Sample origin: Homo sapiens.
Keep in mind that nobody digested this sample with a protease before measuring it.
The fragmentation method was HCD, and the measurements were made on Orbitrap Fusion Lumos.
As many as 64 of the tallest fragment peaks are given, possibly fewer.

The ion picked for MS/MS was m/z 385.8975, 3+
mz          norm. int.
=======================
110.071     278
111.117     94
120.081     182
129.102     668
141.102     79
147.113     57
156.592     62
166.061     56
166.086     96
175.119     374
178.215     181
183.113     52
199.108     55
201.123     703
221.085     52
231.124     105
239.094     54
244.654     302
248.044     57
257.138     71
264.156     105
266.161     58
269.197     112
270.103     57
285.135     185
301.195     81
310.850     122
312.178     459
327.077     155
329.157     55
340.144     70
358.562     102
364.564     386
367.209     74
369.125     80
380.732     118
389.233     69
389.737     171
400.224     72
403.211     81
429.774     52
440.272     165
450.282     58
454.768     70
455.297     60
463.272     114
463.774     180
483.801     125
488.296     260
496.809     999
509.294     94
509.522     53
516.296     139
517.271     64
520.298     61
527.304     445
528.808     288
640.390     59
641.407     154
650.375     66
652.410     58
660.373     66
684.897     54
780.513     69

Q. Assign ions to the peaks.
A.
| m/z | ion |
|---|---|
| 175.119 | y(1) +R |
| 312.178 | y(2) +H |
| 156.592 | y(2)^2 |
| 440.272 | y(3) +K |
| 527.304 | y(4) +S |
| 264.156 | y(4)^2 |
| 640.390 | y(5) +L |
| 528.808 | y(8)^2 +M(+15.99)RL |
| 403.211 | b(3) +VM(+15.99)R |
| 516.296 | b(4) +L |
| 509.294 | y(4)-H2O |
| 496.809 | y(8)-CH4SO^2 |
| 520.298 | y(8)-NH3^2 |
| 183.113 | b(2)-CH4SO |
| 652.410 | b(6)-CH4SO |
| 780.513 | b(7)-CH4SO |
| 364.564 | precursor-CH4SO^3 |
| 110.071 | imm. H |

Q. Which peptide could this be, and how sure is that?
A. VM(+15.99)RLLSKHR (prob. 99%)

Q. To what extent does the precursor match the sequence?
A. 0.0 ppm, based on a calculated m/z of 385.8975.

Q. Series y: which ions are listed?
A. y1, y2, y3, y4, y5 and y8.